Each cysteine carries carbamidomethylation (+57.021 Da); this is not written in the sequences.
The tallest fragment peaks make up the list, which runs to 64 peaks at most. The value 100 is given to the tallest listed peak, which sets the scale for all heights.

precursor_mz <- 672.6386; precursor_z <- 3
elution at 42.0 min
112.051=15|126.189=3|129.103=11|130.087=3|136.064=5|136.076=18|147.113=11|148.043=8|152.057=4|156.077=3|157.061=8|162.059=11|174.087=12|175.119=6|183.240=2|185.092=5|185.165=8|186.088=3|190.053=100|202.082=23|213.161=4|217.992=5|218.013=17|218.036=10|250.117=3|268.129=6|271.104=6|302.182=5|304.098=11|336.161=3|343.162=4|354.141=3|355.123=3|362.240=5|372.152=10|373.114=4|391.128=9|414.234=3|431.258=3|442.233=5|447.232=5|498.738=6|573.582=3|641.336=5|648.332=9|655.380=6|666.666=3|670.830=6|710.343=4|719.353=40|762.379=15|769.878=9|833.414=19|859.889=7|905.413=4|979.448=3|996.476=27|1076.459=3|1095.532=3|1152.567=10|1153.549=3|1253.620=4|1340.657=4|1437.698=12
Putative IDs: {"[+42.0106]-M[+15.9949]NSSTPSTGVYANGNDSKK": "confident"}
Modified residues: acetylation on the N-terminus and oxidation on M1
Formula: C81H130N24O34S
Theoretical neutral mass: 2014.8902 Da
Precursor error: +1.9 ppm
Intensity explained: 70%
Bonds covered: 15 of 18
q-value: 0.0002
Measured neutral mass: 2014.894 Da
Fragment matches:
112.051=15 n/a|126.189=3 n/a|129.103=11 y1-H2O+|130.087=3 y1-NH3+|136.064=5 n/a|136.076=18 Imm-Y|147.113=11 y1+|148.043=8 n/a|152.057=4 n/a|156.077=3 n/a|157.061=8 n/a|162.059=11 a1+|174.087=12 int. NS-CO|175.119=6 n/a|183.240=2 n/a|185.092=5 int. PS|185.165=8 n/a|186.088=3 int. AN|190.053=100 b1+|202.082=23 int. NS|213.161=4 n/a|217.992=5 n/a|218.013=17 n/a|218.036=10 n/a|250.117=3 n/a|268.129=6 n/a|271.104=6 n/a|302.182=5 n/a|304.098=11 b2+|336.161=3 n/a|343.162=4 int. PSTG|354.141=3 n/a|355.123=3 n/a|362.240=5 y3+|372.152=10 n/a|373.114=4 b3-H2O+|391.128=9 b3+|414.234=3 n/a|431.258=3 n/a|442.233=5 int. PSTGV|447.232=5 n/a|498.738=6 y9++|573.582=3 n/a|641.336=5 n/a|648.332=9 y6+|655.380=6 n/a|666.666=3 n/a|670.830=6 y13++|710.343=4 y14-H2O++|719.353=40 y14++|762.379=15 y7+|769.878=9 y15++|833.414=19 y8+|859.889=7 n/a|905.413=4 y18-NH3++|979.448=3 y9-NH3+|996.476=27 y9+|1076.459=3 n/a|1095.532=3 y10+|1152.567=10 y11+|1153.549=3 n/a|1253.620=4 y12+|1340.657=4 y13+|1437.698=12 y14+

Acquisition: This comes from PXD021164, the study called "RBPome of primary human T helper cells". The sample derives from Homo sapiens. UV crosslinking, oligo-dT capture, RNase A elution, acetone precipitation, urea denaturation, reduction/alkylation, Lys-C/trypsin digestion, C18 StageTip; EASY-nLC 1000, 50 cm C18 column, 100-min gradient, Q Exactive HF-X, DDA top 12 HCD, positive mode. Sample conditions: material: induced regulatory CD4+ T cells; treatment: UV crosslinking; extract: oligo-dT RNA interactome capture eluate, RNase treated. Protein digestion was performed with trypsin. Acquired with HCD fragmentation.